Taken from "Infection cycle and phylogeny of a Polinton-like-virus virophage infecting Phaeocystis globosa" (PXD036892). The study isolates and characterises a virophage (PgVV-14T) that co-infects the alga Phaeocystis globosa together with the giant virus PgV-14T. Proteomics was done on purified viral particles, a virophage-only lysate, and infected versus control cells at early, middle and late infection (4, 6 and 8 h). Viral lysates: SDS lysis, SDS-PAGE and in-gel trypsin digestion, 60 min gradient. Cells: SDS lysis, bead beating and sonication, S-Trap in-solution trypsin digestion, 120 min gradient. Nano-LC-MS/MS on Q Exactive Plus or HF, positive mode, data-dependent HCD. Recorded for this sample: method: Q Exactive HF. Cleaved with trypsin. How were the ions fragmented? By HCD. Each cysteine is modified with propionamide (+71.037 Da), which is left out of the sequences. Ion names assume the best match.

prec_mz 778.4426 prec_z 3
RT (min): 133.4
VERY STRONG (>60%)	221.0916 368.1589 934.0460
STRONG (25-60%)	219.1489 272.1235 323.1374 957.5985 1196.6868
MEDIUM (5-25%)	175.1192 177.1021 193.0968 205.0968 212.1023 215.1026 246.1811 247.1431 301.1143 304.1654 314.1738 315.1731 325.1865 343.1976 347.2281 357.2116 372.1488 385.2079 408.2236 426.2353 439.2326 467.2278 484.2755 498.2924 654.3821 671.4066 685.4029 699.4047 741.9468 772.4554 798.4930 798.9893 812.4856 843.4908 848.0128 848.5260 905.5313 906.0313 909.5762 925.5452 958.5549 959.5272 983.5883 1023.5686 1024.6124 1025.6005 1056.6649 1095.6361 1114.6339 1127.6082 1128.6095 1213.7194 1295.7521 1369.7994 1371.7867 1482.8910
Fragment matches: nothing assigned
Proposed peptide: no peptide assigned
Precursor neutral mass: 2332.306 Da